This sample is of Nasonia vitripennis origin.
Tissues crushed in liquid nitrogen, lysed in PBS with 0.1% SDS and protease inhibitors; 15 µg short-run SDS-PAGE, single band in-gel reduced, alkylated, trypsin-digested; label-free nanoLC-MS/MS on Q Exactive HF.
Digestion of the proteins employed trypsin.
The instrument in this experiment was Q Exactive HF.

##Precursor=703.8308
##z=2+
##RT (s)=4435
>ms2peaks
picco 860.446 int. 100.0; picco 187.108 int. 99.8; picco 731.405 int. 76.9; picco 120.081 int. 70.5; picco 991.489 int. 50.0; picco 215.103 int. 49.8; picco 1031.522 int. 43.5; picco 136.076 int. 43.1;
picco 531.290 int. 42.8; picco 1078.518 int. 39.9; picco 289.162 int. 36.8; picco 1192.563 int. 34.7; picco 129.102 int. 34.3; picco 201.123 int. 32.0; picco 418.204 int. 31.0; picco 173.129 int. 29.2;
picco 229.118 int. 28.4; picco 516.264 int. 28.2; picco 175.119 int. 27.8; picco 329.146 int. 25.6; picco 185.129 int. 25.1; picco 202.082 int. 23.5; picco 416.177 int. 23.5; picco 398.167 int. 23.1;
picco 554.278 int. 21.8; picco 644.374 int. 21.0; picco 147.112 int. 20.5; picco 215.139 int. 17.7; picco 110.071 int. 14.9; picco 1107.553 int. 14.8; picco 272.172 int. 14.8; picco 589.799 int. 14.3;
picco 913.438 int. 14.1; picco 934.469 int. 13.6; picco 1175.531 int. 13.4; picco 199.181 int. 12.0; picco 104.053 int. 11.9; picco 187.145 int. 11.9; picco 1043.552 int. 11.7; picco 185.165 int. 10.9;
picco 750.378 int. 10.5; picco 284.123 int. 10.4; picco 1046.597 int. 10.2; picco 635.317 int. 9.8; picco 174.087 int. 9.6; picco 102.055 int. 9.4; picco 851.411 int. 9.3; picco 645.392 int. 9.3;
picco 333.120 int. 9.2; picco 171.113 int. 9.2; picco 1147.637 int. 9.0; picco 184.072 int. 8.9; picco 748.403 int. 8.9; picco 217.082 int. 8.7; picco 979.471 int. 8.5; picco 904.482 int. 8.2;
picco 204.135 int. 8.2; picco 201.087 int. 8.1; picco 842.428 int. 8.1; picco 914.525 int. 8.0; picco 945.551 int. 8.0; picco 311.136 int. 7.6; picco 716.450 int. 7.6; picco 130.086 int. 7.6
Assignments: imm(E) 102.055; imm(M) 104.053; SL-CO internal 173.129; NS-CO internal 174.087; y1 175.119; NS-H2O internal 184.072; a2 187.108; SL internal 201.123; NS internal 202.082; b2 215.103; ES internal 217.082; y2 289.162; b3-H2O 311.136; b3 329.146; NSM internal 333.120; b4-H2O 398.167; b4 416.177; y3 418.204; y4 531.290; y5 644.374; y6 731.405; y7-H2O 842.428; y7 860.446; y8 991.489; y9 1078.518; y10-NH3 1175.531; y10 1192.563
Possible peptides:
1. DVNSMESLLENR - 0.99
Modified residues: none
Calculated monoisotopic mass: 1405.6507 Da
Mass error: -2.6 ppm
Bonds covered: 10 of 11
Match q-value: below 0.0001
Protein: 26S proteasome non-ATPase regulatory subunit 13 (A0A7M7QNS7)
Observed mass: 1405.647 Da